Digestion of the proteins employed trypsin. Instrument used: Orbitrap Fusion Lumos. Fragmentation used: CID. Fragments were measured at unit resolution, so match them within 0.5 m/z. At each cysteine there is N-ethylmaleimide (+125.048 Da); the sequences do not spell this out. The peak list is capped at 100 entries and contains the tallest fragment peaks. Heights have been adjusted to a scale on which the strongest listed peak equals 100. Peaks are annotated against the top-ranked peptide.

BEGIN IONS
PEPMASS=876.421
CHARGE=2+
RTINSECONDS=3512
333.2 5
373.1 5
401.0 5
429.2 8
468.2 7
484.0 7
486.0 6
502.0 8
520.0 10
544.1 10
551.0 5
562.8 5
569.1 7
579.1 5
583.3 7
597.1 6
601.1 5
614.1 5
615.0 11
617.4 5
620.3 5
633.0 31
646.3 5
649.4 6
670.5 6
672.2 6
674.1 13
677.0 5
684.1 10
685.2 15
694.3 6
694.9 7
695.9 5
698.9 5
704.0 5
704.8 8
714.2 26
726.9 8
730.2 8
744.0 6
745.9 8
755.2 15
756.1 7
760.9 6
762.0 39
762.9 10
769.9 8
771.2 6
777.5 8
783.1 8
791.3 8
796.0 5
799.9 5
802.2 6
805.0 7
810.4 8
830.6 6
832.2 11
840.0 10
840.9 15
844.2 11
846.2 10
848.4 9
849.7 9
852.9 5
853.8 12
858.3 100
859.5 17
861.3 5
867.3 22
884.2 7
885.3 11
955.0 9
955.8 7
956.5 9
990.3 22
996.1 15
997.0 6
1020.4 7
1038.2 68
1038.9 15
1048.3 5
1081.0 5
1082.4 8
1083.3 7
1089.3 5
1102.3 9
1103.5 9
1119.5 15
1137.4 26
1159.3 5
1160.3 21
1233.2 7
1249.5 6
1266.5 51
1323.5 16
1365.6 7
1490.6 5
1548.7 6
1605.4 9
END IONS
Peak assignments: 468.2 b5-H2O+, 486.0 b5+, 502.0 y4-NH3+, 569.1 y9++, 597.1 b6-H2O+, 615.0 b6+, 633.0 y5+, 714.2 b7+, 762.0 y6+, 762.9 y6+ 13C, 791.3 y13++, 867.3 precursor-H2O++, 990.3 b9+, 1020.4 y8-H2O+, 1038.2 y8+, 1119.5 b10+, 1137.4 y9+, 1266.5 y10+, 1365.6 y11+, 1490.6 b13+, 1605.4 b14+
Possible sequences: {"IGDTVEVYIENQEDK": "99%"}
PTMs: none; Chemical formula: C75H118N18O30; Calculated monoisotopic mass: 1750.8261 Da; Intensity explained: 35%; Cleavages seen: 9 of 14; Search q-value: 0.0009; Precursor neutral mass: 1750.827 Da